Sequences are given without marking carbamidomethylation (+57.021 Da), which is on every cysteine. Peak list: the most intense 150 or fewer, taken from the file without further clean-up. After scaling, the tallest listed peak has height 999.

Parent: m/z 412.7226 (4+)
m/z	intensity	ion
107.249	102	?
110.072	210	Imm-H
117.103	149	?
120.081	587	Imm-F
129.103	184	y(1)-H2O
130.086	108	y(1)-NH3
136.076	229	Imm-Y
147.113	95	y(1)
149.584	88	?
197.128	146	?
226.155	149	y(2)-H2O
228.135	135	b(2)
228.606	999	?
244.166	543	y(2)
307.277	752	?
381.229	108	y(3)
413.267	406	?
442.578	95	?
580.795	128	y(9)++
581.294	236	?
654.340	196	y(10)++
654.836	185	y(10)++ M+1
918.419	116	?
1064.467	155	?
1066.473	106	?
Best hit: VQLFYDRTPFHPK
Match probability: 0.99
Mods: none; Precursor mass error: +2.7 ppm; Matched intensity: 46%; Cleavages seen: 6 of 12

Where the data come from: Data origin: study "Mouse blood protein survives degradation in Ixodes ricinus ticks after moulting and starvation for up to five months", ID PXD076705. Sample: Ixodes ricinus. Recorded for this sample: material: whole tick protein extract (pooled ticks). The proteins were cleaved with trypsin. For these measurements the instrument was Q Exactive HF and fragmentation was done by HCD.